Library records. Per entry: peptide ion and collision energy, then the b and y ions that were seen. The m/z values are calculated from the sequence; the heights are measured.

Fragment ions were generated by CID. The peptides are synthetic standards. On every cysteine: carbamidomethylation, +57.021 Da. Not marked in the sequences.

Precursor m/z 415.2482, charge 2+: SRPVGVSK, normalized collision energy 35
742.4570|20 <y7> / 683.3835|589 <b7> / 596.3515|999 <b6> / 586.3559|470 <y6> / 497.2831|190 <b5> / 489.3031|40 <y5> / 440.2616|150 <b4> / 390.2347|150 <y4> / 371.7321|80 <y7(2+)> / 342.1954|120 <b7(2+)> /
341.1932|20 <b3> / 333.2133|100 <y3> / 298.6794|40 <b6(2+)> / 293.6816|30 <y6(2+)> / 245.1552|40 <y5(2+)> / 244.1404|220 <b2> / 234.1448|440 <y2> / 147.1128|230 <y1>

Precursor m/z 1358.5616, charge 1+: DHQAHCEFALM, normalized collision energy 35
1243.5347|420 <y10> / 1209.5106|999 <b10> / 1106.4757|50 <y9> / 1096.4265|699 <b9> / 1025.3894|340 <b8> / 978.4172|70 <y8> / 907.3801|140 <y7> / 878.3210|170 <b7> / 749.2784|90 <b6> / 589.2477|70 <b5> /
452.1888|10 <b4>

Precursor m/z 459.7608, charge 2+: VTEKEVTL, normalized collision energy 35
819.4458|90 <y7> / 787.4196|400 <b7> / 718.3981|999 <y6> / 686.3719|240 <b6> / 589.3555|50 <y5> / 587.3035|30 <b5> / 410.2266|50 <y7(2+)> / 394.2134|190 <b7(2+)> / 359.7027|180 <y6(2+)> / 330.1660|30 <b3> /
233.1496|150 <y2> / 201.1234|440 <b2> / 132.1019|30 <y1>

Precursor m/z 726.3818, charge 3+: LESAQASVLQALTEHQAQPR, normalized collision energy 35
1032.5271|40 <y19(2+)> / 968.0058|999 <y18(2+)> / 966.4752|20 <y8> / 924.4897|160 <y17(2+)> / 899.4833|10 <b9> / 888.9712|240 <y16(2+)> / 865.4275|10 <y7> / 824.9419|380 <y15(2+)> / 789.9097|170 <b15(2+)> / 789.4233|150 <y14(2+)> /
786.3992|10 <b8> / 745.9073|70 <y13(2+)> / 736.3849|20 <y6> / 696.3731|120 <y12(2+)> / 687.3308|30 <b7> / 639.8311|170 <y11(2+)> / 600.2988|40 <b6> / 599.3260|20 <y5> / 575.8018|20 <y10(2+)> / 540.2833|20 <y9(2+)> /
529.2617|30 <b5> / 483.7412|20 <y8(2+)> / 471.2674|10 <y4> / 401.2031|20 <b4> / 400.2303|20 <y3> / 368.6961|20 <y6(2+)> / 330.1660|20 <b3> / 272.1717|20 <y2> / 243.1339|70 <b2>

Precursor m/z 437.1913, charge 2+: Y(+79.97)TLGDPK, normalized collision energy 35
630.2171|999 <b5> / 529.2980|899 <y5> / 515.1901|70 <b4> / 458.1687|110 <b3> / 416.2140|919 <y4> / 359.1925|100 <y3> / 345.0846|460 <b2> / 244.1656|889 <y2> / 208.6106|10 <y4(2+)> / 147.1128|20 <y1>

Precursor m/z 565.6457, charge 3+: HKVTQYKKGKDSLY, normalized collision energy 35
938.5306|34 <y8> / 885.4941|51 <b7> / 810.4356|220 <y7> / 779.4354|356 <y13(2+)> / 757.3992|525 <b6> / 715.3879|999 <y12(2+)> / 700.8859|136 <b12(2+)> / 682.3406|169 <y6> / 665.8537|169 <y11(2+)> / 657.3699|102 <b11(2+)> /
625.3192|237 <y5> / 599.8564|68 <b10(2+)> / 594.3358|51 <b5> / 551.3006|119 <y9(2+)> / 535.8089|68 <b9(2+)> / 507.2982|102 <b8(2+)> / 469.7689|34 <y8(2+)> / 466.2773|34 <b4> / 443.2507|102 <b7(2+)> / 405.7214|34 <y7(2+)> /
365.2296|68 <b3> / 295.1652|34 <y2> / 266.1612|85 <b2> / 182.0812|68 <y1>

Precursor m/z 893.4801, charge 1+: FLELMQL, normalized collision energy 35
762.3855|999 <b6> / 746.4117|20 <y6> / 634.3269|799 <b5> / 633.3276|120 <y5> / 504.2850|90 <y4> / 503.2864|430 <b4> / 391.2010|110 <y3> / 390.2024|130 <b3> / 261.1598|30 <b2> / 260.1605|30 <y2>

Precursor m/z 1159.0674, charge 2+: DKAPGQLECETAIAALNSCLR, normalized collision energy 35
1905.9156|20 <y17> / 1782.8690|20 <b17> / 1720.8357|90 <y15> / 1668.8262|40 <b16> / 1607.7516|170 <y14> / 1555.7421|50 <b15> / 1484.7050|60 <b14> / 1478.7090|200 <y13> / 1413.6678|110 <b13> / 1318.6783|90 <y12> /
1300.5837|50 <b12> / 1229.5466|30 <b11> / 1189.6357|150 <y11> / 1128.4990|60 <b10> / 1101.5540|569 <y20(2+)> / 1088.5881|150 <y10> / 1037.5065|300 <y19(2+)> / 1017.5510|220 <y9> / 1001.9879|999 <y18(2+)> / 999.4564|20 <b9> /
904.4669|519 <y8> / 839.4258|30 <b8> / 834.9167|60 <b16(2+)> / 833.4298|270 <y7> / 762.3927|160 <y6> / 710.3832|20 <b7> / 650.7955|30 <b12(2+)> / 649.3086|130 <y5> / 597.2991|10 <b6> / 535.2657|50 <y4> /
448.2337|20 <y3>

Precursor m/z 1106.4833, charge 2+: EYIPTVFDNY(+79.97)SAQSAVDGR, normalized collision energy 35
1865.7993|30 <b16> / 1806.7694|40 <y16> / 1766.7310|10 <b15> / 1608.6689|50 <y14> / 1509.6006|230 <y13> / 1480.6031|20 <b12> / 1362.5321|120 <y12> / 1322.5341|20 <b10> / 1247.5052|50 <y11> / 1133.4623|40 <y10> /
1079.5044|90 <b9> / 1041.9620|30 <y18(2+)> / 965.4615|20 <b8> / 960.4304|140 <y17(2+)> / 903.8884|999 <y16(2+)> / 890.4326|80 <y9> / 850.4345|10 <b7> / 804.8381|20 <y14(2+)> / 803.4006|30 <y8> / 732.3635|30 <y7> /
703.3661|20 <b6> / 604.3049|70 <y6> / 517.2729|20 <y5> / 446.2358|20 <y4> / 445.7200|10 <y9(2+)> / 347.1674|20 <y3>

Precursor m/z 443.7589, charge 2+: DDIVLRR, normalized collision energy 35
712.3988|90 <b6> / 543.3726|40 <y4> / 386.2454|599 <y6(2+)> / 344.1452|80 <b3> / 331.2201|20 <y2> / 328.7319|999 <y5(2+)> / 272.1899|30 <y4(2+)> / 231.0612|20 <b2> / 175.1190|100 <y1>

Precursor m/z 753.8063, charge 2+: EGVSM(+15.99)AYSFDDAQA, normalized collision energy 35
1289.4990|888 <b12> / 1221.4729|185 <y11> / 1218.4619|481 <b11> / 1134.4408|185 <y10> / 1103.4351|481 <b10> / 988.4081|999 <b9> / 987.4054|259 <y9> / 916.3683|407 <y8> / 841.3397|629 <b8> / 754.3076|74 <b7> /
666.2729|555 <y6> / 591.2443|666 <b6> / 520.2072|333 <b5> / 519.2045|370 <y5> / 289.1506|37 <y3> / 218.1135|74 <y2>

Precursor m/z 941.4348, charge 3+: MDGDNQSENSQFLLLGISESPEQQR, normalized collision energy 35
1862.8589|30 <b17> / 1749.7748|15 <b16> / 1692.7534|89 <b15> / 1579.6693|119 <b14> / 1469.7958|15 <y13> / 1466.5852|89 <b13> / 1356.7118|15 <y12> / 1353.5012|75 <b12> / 1346.1283|30 <y24(2+)> / 1288.6147|45 <y23(2+)> /
1260.1040|30 <y22(2+)> / 1243.6277|60 <y11> / 1206.4327|75 <b11> / 1202.5906|75 <y21(2+)> / 1145.5691|45 <y20(2+)> / 1130.5437|268 <y10> / 1081.5398|60 <y19(2+)> / 1078.3741|75 <b10> / 1073.5222|149 <y9> / 1038.0238|30 <y18(2+)> /
991.3422|60 <b9> / 973.5025|60 <y17(2+)> / 960.4381|433 <y8> / 916.4811|119 <y16(2+)> / 877.2993|209 <b8> / 873.4061|462 <y7> / 872.9650|45 <y15(2+)> / 808.9358|89 <y14(2+)> / 748.2567|60 <b7> / 744.3635|865 <y6> /
735.4016|75 <y13(2+)> / 678.8595|45 <y12(2+)> / 661.2246|89 <b6> / 657.3315|999 <y5> / 622.3175|45 <y11(2+)> / 565.7755|30 <y10(2+)> / 560.2787|60 <y4> / 537.2647|30 <y9(2+)> / 533.1660|45 <b5> / 480.7227|15 <y8(2+)> /
437.2067|15 <y7(2+)> / 431.2361|45 <y3> / 419.1231|15 <b4> / 372.6854|15 <y6(2+)> / 304.0962|30 <b3> / 303.1775|30 <y2>